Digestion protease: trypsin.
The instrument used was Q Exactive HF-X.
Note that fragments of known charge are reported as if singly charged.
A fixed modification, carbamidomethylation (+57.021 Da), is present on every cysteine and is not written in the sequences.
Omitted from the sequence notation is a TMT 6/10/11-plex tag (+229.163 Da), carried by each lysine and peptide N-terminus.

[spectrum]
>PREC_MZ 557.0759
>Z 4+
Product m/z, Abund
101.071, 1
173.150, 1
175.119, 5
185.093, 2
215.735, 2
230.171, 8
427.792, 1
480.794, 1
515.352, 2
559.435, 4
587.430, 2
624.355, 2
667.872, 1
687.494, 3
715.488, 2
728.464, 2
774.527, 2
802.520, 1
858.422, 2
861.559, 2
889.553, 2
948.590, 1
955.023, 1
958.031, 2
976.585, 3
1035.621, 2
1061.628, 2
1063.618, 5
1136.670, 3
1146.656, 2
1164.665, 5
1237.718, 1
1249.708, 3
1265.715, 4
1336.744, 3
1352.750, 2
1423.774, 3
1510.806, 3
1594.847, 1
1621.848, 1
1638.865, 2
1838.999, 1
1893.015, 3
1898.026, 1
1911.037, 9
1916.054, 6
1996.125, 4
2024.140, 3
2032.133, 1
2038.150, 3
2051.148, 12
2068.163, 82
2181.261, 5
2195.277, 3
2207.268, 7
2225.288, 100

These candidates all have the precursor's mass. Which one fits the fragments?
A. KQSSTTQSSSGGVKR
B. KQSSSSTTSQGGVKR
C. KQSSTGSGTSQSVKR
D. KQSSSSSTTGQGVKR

B. Matched ions (b and y): 11 for A, 18 for B, 11 for C and 15 for D.

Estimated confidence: very strong
Peak annotations:
- 175.119: y_1
- 480.794: y_7++
- 1061.628: y_8
- 1249.708: y_10
- 1336.744: y_11
- 1423.774: y_12
- 1510.806: y_13
- 1638.865: y_14
- 587.430: b_1
- 715.488: b_2
- 802.520: b_3
- 889.553: b_4
- 976.585: b_5
- 1063.618: b_6
- 1164.665: b_7
- 1265.715: b_8
- 1352.750: b_9
- 1594.847: b_12
- 515.352: y_2-NH3
- 728.464: y_5-NH3
- 1621.848: y_14-NH3
- 1146.656: b_7-H2O
- 624.355: b_8-H2O++
- 667.872: b_9-H2O++
- 559.435: a_1
- 687.494: a_2
- 774.527: a_3
- 861.559: a_4
- 948.590: a_5
- 1035.621: a_6
- 1136.670: a_7
- 1237.718: a_8
- 2225.288: parent
- 101.071: Q immonium
- 230.171: cleaved tag